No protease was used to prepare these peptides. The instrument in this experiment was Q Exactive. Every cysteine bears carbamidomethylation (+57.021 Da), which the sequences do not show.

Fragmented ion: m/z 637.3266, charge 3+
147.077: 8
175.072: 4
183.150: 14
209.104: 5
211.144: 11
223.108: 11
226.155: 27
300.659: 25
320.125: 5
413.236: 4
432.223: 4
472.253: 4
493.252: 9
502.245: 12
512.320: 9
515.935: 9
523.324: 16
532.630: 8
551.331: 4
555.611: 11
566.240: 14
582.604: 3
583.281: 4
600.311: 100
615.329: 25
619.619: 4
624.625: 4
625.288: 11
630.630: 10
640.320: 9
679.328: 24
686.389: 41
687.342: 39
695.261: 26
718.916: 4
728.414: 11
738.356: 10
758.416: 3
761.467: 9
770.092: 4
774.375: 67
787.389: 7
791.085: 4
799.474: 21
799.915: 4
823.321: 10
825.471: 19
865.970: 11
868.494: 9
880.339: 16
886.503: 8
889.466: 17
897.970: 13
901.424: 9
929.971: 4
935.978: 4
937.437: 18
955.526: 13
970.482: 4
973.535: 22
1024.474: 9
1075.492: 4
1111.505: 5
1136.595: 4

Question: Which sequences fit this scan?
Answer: KPSPIYISSYSSPAREQ, 99%

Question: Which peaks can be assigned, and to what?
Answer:
- 147.077: y1
- 432.223: y3
- 600.311: y5
- 300.659: y5^2+
- 687.342: y6
- 774.375: y7
- 937.437: y8
- 1024.474: y9
- 1111.505: y10
- 226.155: b2
- 523.324: b5
- 686.389: b6
- 799.474: b7
- 886.503: b8
- 973.535: b9
- 1136.595: b10
- 583.281: y5-NH3
- 868.494: b8-H2O
- 955.526: b9-H2O
- 175.072: SS internal
- 183.150: PI-CO internal
- 211.144: PI internal